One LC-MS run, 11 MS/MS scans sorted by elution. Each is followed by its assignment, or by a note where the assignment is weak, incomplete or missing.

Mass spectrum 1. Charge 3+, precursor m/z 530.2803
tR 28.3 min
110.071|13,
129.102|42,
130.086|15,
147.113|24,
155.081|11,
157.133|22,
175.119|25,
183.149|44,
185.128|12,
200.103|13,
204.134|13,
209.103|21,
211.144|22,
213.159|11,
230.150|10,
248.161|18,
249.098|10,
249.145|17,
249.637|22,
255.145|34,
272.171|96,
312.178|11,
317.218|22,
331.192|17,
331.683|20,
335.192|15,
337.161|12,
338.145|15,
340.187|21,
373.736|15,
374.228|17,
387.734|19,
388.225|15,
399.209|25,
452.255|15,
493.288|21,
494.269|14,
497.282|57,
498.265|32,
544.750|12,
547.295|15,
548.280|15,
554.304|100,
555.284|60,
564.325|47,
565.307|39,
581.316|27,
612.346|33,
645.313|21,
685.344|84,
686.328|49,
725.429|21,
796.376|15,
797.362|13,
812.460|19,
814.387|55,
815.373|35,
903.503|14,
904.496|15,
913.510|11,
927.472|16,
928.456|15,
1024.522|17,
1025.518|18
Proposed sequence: KVQHAPLEMGPQ[+0.9840]PR, tentative; alternatively KVQ[+0.9840]HAPLEMGPQPR, tentative; alternatively KVQHAPLEMGPQPR via the M+1 peak, doubtful
Identified fragments, taking the likeliest candidate: 110.071: Imm-H; 175.119: y1; 211.144: b2-17; 249.637: y4^2+; 255.145: y2-17; 272.171: y2; 331.192: b6^2+; 337.161: internal-QHA; 340.187: internal-PLE; 387.734: b7^2+; 452.255: b8^2+; 493.288: b4; 498.265: y4; 547.295: b5-17; 555.284: y5; 564.325: b5; 686.328: y6; 797.362: y7-18; 815.373: y7; 903.503: b8; 928.456: y8

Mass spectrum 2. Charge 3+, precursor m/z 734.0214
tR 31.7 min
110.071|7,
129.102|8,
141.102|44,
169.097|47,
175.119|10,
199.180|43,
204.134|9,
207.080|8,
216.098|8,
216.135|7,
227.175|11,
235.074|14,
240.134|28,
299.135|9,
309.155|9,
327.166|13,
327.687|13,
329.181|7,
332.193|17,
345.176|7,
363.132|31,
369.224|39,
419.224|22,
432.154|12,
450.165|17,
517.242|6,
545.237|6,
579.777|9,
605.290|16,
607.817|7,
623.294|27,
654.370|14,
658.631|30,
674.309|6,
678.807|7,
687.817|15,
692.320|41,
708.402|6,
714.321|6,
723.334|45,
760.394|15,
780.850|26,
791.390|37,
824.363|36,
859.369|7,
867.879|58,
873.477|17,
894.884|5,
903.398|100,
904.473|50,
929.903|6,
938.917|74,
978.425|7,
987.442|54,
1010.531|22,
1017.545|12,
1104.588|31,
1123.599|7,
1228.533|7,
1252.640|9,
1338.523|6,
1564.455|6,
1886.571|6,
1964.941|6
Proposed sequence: LLPAASSDAESGTGSSDREPPR, confident
Identified fragments: 141.102: internal-PA-28; 169.097: internal-PA; 175.119: y1; 199.180: a2; 216.098: internal-GTG; 227.175: b2; 240.134: internal-PAA; 327.166: internal-PAAS; 327.687: y5^2+; 369.224: y3; 579.777: y11^2+; 623.294: y12^2+; 654.370: y5; 658.631: y20^3+; 678.807: y13-18^2+; 687.817: y13^2+; 723.334: y14^2+; 780.850: y15^2+; 824.363: y16^2+; 859.369: y17-17^2+; 867.879: y17^2+; 894.884: y18-17^2+; 903.398: y18^2+; 929.903: y19-18^2+; 938.917: y19^2+; 987.442: y20^2+

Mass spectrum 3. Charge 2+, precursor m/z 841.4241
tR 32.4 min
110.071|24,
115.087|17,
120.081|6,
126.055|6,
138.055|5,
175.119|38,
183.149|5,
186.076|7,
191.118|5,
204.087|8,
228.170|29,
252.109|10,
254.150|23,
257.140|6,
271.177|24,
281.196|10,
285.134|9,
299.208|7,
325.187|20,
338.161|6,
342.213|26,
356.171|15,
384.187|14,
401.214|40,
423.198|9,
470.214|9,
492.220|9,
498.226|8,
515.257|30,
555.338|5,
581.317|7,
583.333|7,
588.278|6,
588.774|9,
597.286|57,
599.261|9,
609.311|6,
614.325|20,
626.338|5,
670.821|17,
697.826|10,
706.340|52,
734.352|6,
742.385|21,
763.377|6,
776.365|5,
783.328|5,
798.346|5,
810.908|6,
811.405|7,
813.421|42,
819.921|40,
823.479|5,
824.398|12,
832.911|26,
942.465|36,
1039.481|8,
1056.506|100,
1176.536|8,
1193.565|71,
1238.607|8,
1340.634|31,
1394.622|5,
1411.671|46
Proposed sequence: LR[+0.9840]AFHNEAQVNPER, confident
Identified fragments: 110.071: Imm-H; 120.081: Imm-F; 175.119: y1; 252.109: internal-HN; 254.150: b2-17; 257.140: internal-FH-28; 271.177: b2; 285.134: internal-FH; 325.187: b3-17; 342.213: b3; 356.171: internal-AFH; 384.187: y3-17; 401.214: y3; 470.214: internal-AFHN; 498.226: y4-17; 515.257: y4; 588.278: y10-18^2+; 588.774: y10-17^2+; 597.286: y10^2+; 609.311: b5-17; 614.325: y5; 626.338: b5; 670.821: y11^2+; 697.826: y12-17^2+; 706.340: y12^2+; 742.385: y6; 776.365: y13-17^2+; 813.421: y7; 832.911: p-17^2+; 942.465: y8; 1039.481: y9-17; 1056.506: y9; 1176.536: y10-17; 1193.565: y10; 1340.634: y11; 1411.671: y12

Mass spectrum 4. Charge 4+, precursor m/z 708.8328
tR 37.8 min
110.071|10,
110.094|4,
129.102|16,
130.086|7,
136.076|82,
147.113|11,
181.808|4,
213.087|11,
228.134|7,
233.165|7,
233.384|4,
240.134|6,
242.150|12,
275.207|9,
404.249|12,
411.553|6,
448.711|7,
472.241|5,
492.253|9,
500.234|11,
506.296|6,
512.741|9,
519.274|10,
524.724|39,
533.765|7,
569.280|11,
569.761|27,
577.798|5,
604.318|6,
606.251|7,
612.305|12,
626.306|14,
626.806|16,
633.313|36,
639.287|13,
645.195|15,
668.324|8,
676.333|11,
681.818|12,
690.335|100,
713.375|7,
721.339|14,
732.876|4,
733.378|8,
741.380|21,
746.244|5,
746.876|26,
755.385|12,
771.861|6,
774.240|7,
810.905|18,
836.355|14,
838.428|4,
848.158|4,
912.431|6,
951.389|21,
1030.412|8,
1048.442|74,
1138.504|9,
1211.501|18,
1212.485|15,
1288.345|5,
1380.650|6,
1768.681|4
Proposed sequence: AGIPQHHPPMAQNLQYPDDSDDEKK via the M+1 peak, fairly confident
Identified fragments: 110.071: Imm-H; 129.102: y1-18; 130.086: y1-17; 136.076: Imm-Y; 147.113: y1; 213.087: internal-PD; 228.134: internal-NL; 242.150: b3; 275.207: y2; 404.249: y3; 500.234: internal-PQHH; 519.274: y4; 524.724: y9^2+; 533.765: b10^2+; 569.280: b11^2+; 604.318: b6; 606.251: y10^2+; 633.313: b12^2+; 639.287: internal-PPMAQN; 645.195: internal-PDDSDD; 681.818: b13-17^2+; 690.335: b13^2+; 721.339: y6; 741.380: b7; 746.876: b14^2+; 810.905: b15^2+; 836.355: y7; 838.428: b8; 951.389: y8; 1048.442: y9; 1211.501: y10; 1380.650: y24^2+

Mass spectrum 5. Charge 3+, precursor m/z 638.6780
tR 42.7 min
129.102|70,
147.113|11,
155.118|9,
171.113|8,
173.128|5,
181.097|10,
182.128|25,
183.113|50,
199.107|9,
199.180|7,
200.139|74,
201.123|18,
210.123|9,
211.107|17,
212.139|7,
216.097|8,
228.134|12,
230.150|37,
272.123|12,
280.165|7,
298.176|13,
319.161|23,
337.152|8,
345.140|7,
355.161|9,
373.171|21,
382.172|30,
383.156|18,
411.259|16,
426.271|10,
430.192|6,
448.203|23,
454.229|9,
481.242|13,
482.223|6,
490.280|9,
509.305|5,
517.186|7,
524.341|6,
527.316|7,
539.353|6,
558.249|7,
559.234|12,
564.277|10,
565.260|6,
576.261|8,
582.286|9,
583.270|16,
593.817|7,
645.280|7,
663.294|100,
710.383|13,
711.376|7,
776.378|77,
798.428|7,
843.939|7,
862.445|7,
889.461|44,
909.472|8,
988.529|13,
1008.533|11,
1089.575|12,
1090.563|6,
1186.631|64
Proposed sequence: QVGN[+0.9840]VTKPTVIISQEGDK, confident
Identified fragments: 129.102: y1-18; 147.113: y1; 171.113: internal-PT-28; 173.128: internal-VT-28; 181.097: internal-PT-18; 183.113: internal-VT-18; 199.107: internal-PT; 200.139: a2; 201.123: internal-VT; 210.123: b2-18; 211.107: b2-17; 212.139: internal-TK-18; 216.097: internal-SQ; 228.134: b2; 230.150: internal-TK; 272.123: internal-VGN[+0.9840]; 280.165: internal-PTV-18; 298.176: internal-PTV; 319.161: y3; 345.140: internal-SQE; 373.171: internal-GN[+0.9840]VT; 382.172: b4-18; 383.156: b4-17; 411.259: internal-PTVI; 426.271: internal-VTKP; 430.192: y4-18; 448.203: y4; 481.242: b5-18; 482.223: b5-17; 524.341: internal-PTVII; 558.249: y5-18; 559.234: y5-17; 576.261: y5; 582.286: b6-18; 583.270: b6-17; 593.817: y11^2+; 645.280: y6-18; 663.294: y6; 710.383: b7-18; 776.378: y7; 798.428: b15^2+; 889.461: y8; 909.472: b9-17; 988.529: y9; 1008.533: b10-17; 1089.575: y10; 1186.631: y11

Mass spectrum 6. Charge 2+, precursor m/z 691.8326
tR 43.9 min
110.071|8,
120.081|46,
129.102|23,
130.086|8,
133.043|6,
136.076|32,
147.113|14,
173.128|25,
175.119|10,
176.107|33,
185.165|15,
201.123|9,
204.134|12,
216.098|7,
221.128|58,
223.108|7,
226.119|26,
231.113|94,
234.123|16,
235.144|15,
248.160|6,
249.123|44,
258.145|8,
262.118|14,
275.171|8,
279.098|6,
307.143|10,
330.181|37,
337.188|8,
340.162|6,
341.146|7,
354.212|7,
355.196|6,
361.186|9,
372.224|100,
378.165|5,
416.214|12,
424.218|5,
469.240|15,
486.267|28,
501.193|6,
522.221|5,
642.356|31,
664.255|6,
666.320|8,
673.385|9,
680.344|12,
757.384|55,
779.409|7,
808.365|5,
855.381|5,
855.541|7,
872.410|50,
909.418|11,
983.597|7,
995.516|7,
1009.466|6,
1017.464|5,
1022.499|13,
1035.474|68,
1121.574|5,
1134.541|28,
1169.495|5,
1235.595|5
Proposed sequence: FTVYDN[+0.9840]GVNPQK, confident
Identified fragments: 120.081: Imm-F; 129.102: y1-18; 130.086: y1-17; 136.076: Imm-Y; 147.113: y1; 173.128: internal-TV-28; 201.123: internal-TV; 221.128: a2; 226.119: internal-PQ; 231.113: b2-18; 249.123: b2; 258.145: y2-17; 275.171: y2; 279.098: internal-YD; 330.181: b3-18; 340.162: internal-NPQ; 354.212: y3-18; 355.196: y3-17; 372.224: y3; 378.165: internal-VYD; 469.240: y4-17; 486.267: y4; 642.356: y6; 757.384: y7; 855.381: y8-17; 872.410: y8; 1017.464: y9-18; 1035.474: y9; 1134.541: y10; 1235.595: y11

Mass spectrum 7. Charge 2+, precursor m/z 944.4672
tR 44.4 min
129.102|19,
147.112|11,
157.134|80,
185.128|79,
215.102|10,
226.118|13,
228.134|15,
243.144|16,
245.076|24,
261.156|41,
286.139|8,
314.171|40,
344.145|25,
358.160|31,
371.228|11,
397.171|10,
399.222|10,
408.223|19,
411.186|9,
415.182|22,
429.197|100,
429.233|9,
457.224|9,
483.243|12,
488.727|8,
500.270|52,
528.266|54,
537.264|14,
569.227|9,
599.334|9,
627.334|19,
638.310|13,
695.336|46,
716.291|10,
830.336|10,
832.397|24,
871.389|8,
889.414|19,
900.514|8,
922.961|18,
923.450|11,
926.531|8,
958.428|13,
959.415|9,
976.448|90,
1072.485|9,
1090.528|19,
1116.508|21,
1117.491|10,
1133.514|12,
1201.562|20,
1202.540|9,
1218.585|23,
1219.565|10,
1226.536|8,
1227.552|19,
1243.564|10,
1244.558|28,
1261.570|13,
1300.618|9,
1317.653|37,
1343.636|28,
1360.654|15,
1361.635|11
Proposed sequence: ALEDVVQR[+0.9840]SGHGTEFNK, confident
Identified fragments: 129.102: y1-18; 147.112: y1; 157.134: a2; 185.128: b2; 215.102: internal-DV; 228.134: internal-VQ; 243.144: y2-18; 245.076: internal-ED; 261.156: y2; 314.171: b3; 344.145: internal-EDV; 358.160: internal-LED; 408.223: y3; 411.186: b4-18; 429.197: b4; 488.727: y9^2+; 500.270: a5; 528.266: b5; 537.264: y4; 627.334: b6; 638.310: y5; 695.336: y6; 832.397: y7; 889.414: y8; 958.428: y9-18; 959.415: y9-17; 976.448: y9; 1116.508: y10-17; 1244.558: y11-17; 1343.636: y12-17; 1360.654: y12

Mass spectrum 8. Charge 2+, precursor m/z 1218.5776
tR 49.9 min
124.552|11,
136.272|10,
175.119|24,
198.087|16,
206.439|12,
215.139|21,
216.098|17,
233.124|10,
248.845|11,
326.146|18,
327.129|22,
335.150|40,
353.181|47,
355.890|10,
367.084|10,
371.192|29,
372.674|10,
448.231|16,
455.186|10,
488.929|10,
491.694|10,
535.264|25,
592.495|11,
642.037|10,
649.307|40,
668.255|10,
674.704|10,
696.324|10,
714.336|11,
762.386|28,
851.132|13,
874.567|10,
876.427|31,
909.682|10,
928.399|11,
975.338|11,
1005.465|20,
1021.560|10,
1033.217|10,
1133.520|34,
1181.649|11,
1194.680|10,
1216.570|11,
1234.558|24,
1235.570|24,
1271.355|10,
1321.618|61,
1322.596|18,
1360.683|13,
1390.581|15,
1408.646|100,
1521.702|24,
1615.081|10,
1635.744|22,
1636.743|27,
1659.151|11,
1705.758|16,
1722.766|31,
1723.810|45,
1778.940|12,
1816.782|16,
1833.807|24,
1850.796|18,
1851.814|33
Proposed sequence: ELQSQQSNISSTQENLNSLC[+57.0215]R, confident
Identified fragments: 175.119: y1; 198.087: internal-QS-18; 215.139: a2; 216.098: internal-QS; 335.150: y2; 353.181: b3-18; 371.192: b3; 448.231: y3; 535.264: y4; 649.307: y5; 696.324: b6-18; 714.336: b6; 762.386: y6; 876.427: y7; 1005.465: y8; 1133.520: y9; 1216.570: y10-18; 1321.618: y11; 1408.646: y12; 1635.744: y14; 1636.743: y14 isotope; 1705.758: y15-17; 1833.807: y16-17

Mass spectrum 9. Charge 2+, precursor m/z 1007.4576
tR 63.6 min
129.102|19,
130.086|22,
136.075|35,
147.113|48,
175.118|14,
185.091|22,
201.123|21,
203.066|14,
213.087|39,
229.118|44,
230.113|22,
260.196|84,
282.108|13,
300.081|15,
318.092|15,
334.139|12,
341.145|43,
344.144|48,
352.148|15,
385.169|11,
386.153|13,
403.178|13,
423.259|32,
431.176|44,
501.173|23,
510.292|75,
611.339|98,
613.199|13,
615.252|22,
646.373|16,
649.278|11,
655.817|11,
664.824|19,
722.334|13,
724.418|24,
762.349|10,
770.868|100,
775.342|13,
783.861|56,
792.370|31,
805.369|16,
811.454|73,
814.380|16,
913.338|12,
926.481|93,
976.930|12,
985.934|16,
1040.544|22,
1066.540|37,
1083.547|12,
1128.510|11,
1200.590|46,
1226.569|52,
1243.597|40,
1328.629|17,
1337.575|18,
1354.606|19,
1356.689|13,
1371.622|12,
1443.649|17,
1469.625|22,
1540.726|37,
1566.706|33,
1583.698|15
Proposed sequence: LDDSPDQC[+57.0215]R[+0.9840]DSITSYLK, confident
Identified fragments: 129.102: y1-18; 130.086: y1-17; 136.075: Imm-Y; 147.113: y1; 185.091: internal-SP; 201.123: a2; 203.066: internal-DS; 213.087: internal-PD; 229.118: b2; 260.196: y2; 300.081: internal-DDS-18; 318.092: internal-DDS; 334.139: internal-TSY-18; 341.145: internal-PDQ; 344.144: b3; 352.148: internal-TSY; 423.259: y3; 431.176: b4; 501.173: internal-PDQC[+57.0215]; 510.292: y4; 611.339: y5; 724.418: y6; 783.861: y13-17^2+; 792.370: y13^2+; 811.454: y7; 913.338: b8-18; 926.481: y8; 1066.540: y9-17; 1226.569: y10-17; 1243.597: y10; 1566.706: y13-17

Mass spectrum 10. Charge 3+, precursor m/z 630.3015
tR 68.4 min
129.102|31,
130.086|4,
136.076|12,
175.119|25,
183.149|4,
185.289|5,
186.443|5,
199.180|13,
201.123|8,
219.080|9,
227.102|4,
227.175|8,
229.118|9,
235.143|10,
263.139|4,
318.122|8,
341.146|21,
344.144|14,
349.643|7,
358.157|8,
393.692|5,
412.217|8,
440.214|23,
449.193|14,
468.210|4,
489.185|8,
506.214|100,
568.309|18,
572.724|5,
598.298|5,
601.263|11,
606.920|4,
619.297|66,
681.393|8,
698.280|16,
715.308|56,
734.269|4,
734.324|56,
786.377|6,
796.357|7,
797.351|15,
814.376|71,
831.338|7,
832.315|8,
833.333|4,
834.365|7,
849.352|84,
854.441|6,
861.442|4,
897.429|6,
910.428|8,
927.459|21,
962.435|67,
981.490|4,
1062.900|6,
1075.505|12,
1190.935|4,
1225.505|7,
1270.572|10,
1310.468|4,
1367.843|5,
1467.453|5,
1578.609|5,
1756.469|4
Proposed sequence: DMKPENVLLDDLGNC[+57.0215]R, confident
Identified fragments: 175.119: y1; 199.180: internal-LL-28; 201.123: internal-LD-28; 219.080: a2; 227.102: internal-PE; 227.175: internal-LL; 229.118: internal-LD; 318.122: y2-17; 341.146: internal-PEN; 344.144: internal-LDD; 349.643: b6-17^2+; 358.157: b6^2+; 440.214: internal-PENV; 449.193: y3; 489.185: y4-17; 506.214: y4; 601.263: b5; 619.297: y5; 698.280: b6-17; 715.308: b6; 734.324: y6; 786.377: a7; 797.351: b7-17; 814.376: b7; 831.338: y7-18; 849.352: y7; 910.428: b8-17; 927.459: b8; 962.435: y8

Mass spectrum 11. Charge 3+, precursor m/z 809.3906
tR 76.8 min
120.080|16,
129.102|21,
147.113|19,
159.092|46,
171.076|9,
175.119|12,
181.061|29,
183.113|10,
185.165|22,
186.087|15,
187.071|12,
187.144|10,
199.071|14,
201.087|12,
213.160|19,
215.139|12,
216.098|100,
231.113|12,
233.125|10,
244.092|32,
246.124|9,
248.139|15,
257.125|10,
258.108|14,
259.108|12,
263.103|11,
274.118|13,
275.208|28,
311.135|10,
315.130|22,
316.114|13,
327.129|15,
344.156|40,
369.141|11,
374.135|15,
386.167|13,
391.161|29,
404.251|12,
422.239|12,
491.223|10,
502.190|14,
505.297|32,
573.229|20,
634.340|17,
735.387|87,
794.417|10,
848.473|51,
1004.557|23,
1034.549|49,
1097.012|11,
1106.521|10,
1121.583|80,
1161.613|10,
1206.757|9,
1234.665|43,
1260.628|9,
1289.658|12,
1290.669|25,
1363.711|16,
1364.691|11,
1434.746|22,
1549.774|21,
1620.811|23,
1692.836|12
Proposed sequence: SQQFDQAADAELSWITETEKK via the M+1 peak, fairly confident
Identified fragments: 120.080: Imm-F; 129.102: y1-18; 147.113: y1; 159.092: Imm-W; 187.071: internal-AD; 187.144: internal-IT-28; 199.071: b2-17; 201.087: internal-AE; 215.139: internal-IT; 216.098: b2; 244.092: internal-DQ; 246.124: internal-SW-28; 257.125: internal-QQ; 258.108: internal-AAD; 263.103: internal-FD; 274.118: internal-SW; 275.208: y2; 315.130: internal-DQA; 316.114: internal-DAE; 327.129: b3-17; 344.156: b3; 386.167: internal-DQAA; 391.161: internal-QFD; 404.251: y3; 491.223: b4; 505.297: y4; 634.340: y5; 735.387: y6; 848.473: y7; 1034.549: y8; 1097.012: y19-17^2+; 1121.583: y9; 1234.665: y10; 1363.711: y11; 1434.746: y12; 1549.774: y13; 1620.811: y14

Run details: Organism(s): Homo sapiens. Conditions of this sample: clinical group: histologically normal; time: adult; material: retina; extract: basic reversed-phase peptide fractionation; method: basic reversed-phase fractionation, LTQ Orbitrap Elite; fraction: 04. The peptides result from digestion with trypsin. The peptide ions were fragmented by HCD.